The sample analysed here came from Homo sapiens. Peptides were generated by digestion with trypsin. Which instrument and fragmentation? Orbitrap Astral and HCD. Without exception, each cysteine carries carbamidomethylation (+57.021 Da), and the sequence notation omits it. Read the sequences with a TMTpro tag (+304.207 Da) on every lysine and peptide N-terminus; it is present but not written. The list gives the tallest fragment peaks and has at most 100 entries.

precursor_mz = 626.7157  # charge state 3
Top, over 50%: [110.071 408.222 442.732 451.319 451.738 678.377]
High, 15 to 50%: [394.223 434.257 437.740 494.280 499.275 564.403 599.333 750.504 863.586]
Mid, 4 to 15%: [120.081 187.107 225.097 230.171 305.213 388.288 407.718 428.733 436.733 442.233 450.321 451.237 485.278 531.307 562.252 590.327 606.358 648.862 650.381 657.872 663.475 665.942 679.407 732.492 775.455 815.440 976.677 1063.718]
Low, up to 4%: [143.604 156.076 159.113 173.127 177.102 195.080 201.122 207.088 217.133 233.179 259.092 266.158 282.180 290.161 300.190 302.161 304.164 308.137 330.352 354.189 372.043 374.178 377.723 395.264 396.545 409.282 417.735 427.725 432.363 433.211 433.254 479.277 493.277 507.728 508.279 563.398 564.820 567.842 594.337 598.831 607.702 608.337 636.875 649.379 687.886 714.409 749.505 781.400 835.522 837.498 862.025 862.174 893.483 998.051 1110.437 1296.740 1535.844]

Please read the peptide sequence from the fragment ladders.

The precursor at m/z 626.7157 with charge 3+ has a neutral mass of 1877.125 Da.

We read the y series from the C-terminus, starting from water plus a proton (19.018):
y1 451.319: +432.301 = K(+304.21)
y2 564.403: +113.084 = L/I
y3 663.475: +99.072 = V
y4 750.504: +87.029 = S
y5 863.586: +113.082 = L/I
y6 976.677: +113.091 = L/I
Delta (MH+ - last y): 901.46 = a gap (residues unknown)

We read the b series from the N-terminus, starting from a proton (1.007):
b1 434.257: +433.250 = E with the terminal +304.21
b2 531.307: +97.050 = P
b3 678.377: +147.070 = F
b4 815.440: +137.063 = H

b 815.440 plus y 976.677 differs from the neutral mass plus two protons by 87.02 = S

The match is EPFHSILSVLK (calculated mass 1877.127 Da). Caveat: nothing in these steps tells L from I.

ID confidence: confident, 99%
Peaks accounted for: [(110.071, "Imm-H"), (120.081, "Imm-F"), (159.113, "SV-CO internal"), (173.127, "SI-CO internal"), (187.107, "SV internal"), (201.122, "SI internal"), (207.088, "HS-H2O internal"), (225.097, "HS internal"), (282.180, "LSV-H2O internal"), (300.190, "LSV internal"), (305.213, "whole tag"), (408.222, "b4^2"), (434.257, "b1"), (442.732, "b5-H2O^2"), (451.319, "y1"), (451.738, "b5^2"), (499.275, "b6-H2O^2"), (508.279, "b6^2"), (531.307, "b2"), (564.403, "y2"), (564.820, "b7^2"), (599.333, "b8-H2O^2"), (608.337, "b8^2"), (648.862, "b9-H2O^2"), (650.381, "a3"), (657.872, "b9^2"), (663.475, "y3"), (678.377, "b3"), (714.409, "b10^2"), (732.492, "y4-H2O"), (750.504, "y4"), (815.440, "b4"), (863.586, "y5"), (976.677, "y6")]